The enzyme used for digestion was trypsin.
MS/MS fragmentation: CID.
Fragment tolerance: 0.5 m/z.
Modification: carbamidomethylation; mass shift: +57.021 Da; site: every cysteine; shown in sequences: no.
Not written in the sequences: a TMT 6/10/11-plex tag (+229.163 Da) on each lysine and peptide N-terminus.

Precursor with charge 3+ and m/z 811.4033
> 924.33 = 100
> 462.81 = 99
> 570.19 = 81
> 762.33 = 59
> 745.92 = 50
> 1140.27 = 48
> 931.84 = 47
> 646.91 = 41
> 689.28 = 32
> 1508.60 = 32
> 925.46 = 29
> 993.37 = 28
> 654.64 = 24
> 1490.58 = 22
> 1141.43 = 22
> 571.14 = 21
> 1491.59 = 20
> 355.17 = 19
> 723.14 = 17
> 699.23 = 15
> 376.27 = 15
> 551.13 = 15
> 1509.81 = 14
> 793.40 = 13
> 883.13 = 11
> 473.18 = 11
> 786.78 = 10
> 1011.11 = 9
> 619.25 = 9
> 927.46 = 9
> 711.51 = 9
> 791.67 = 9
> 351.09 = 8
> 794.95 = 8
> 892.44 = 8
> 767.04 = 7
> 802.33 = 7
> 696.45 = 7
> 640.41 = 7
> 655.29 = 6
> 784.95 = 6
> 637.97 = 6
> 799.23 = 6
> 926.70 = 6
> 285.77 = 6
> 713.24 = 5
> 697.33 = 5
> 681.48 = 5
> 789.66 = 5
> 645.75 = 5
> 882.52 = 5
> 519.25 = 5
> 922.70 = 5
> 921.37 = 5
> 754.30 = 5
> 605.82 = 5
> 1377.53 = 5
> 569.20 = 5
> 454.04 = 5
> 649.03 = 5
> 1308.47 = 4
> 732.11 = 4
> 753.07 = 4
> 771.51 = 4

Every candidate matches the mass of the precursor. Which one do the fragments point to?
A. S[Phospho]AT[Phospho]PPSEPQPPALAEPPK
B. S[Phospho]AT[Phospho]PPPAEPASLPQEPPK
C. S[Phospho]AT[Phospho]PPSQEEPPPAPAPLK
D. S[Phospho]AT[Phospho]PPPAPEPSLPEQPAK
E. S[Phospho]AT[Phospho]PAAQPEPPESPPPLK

Pick B, S[Phospho]AT[Phospho]PPPAEPASLPQEPPK. Compare the matched b and y ions: 10 for A, 18 for B, 7 for C, 7 for D and 4 for E.

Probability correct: 0.99
Assigned peaks:
| m/z | ion |
|---|---|
| 285.77 | y(3)²⁺ |
| 376.27 | y(1) |
| 462.81 | y(6)²⁺ |
| 473.18 | y(2) |
| 519.25 | y(7)²⁺ |
| 551.13 | b(3)-H3PO4 |
| 570.19 | y(3) |
| 571.14 | y(3) 13C |
| 605.82 | b(10)-H3PO4²⁺ |
| 619.25 | b(9)²⁺ |
| 645.75 | b(10)-H2O²⁺ |
| 646.91 | y(10)²⁺ |
| 649.03 | b(3) |
| 654.64 | b(10)²⁺ |
| 689.28 | b(11)-H2O²⁺ |
| 699.23 | y(4) |
| 711.51 | y(11)²⁺ |
| 745.92 | b(12)-H2O²⁺ or b(4) |
| 754.30 | b(13)-H3PO4²⁺ |
| 786.78 | y(13)-NH3²⁺ or y(13)-H2O²⁺ |
| 883.13 | b(15)-H3PO4²⁺ or y(15)-H2O²⁺ |
| 892.44 | y(15)²⁺ |
| 922.70 | b(15)-H2O²⁺ |
| 924.33 | y(6) |
| 925.46 | y(6) 13C |
| 931.84 | b(15)²⁺ |
| 1011.11 | b(7) |
| 1140.27 | b(8) |
| 1141.43 | b(8) 13C |
| 1308.47 | b(10) |
| 1490.58 | b(12)-H2O |
| 1491.59 | b(12)-H2O 13C |
| 1508.60 | b(12) |